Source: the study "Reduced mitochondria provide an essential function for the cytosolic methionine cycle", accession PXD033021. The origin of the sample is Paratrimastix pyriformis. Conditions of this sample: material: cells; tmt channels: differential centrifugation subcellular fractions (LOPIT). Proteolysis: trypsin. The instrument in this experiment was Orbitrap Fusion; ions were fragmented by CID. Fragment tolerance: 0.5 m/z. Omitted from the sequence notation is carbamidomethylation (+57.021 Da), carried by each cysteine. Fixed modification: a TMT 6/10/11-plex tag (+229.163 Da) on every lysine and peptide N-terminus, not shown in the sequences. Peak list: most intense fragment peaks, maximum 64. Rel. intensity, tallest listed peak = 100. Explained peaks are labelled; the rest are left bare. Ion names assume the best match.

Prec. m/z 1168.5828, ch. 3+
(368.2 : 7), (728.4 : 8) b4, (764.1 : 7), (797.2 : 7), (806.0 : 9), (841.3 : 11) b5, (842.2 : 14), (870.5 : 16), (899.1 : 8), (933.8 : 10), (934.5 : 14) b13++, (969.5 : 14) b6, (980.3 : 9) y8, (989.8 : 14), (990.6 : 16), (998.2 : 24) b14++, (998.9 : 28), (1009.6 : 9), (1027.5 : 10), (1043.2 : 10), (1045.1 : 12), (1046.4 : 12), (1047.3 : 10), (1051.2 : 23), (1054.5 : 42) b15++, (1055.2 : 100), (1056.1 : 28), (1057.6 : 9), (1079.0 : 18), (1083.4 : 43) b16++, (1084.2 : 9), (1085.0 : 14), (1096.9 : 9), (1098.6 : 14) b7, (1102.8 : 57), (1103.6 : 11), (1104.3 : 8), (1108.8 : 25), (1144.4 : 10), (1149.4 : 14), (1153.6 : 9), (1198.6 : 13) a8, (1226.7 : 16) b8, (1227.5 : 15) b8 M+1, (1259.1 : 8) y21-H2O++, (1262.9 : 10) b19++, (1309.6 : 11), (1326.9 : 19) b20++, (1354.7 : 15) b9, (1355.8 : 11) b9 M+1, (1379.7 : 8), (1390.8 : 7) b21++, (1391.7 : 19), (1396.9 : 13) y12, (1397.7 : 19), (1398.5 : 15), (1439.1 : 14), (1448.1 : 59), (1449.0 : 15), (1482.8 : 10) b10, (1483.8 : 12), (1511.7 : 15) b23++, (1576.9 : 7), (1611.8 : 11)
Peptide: LQEQLQEQQQQQQQLGMDIQQIQETAY
Confidence: 90%
Chemical formula: C145[13C]4H240N41[15N]O53S; Error: +1.8 ppm; Explained intensity: 31%; Observed mass: 3502.727 Da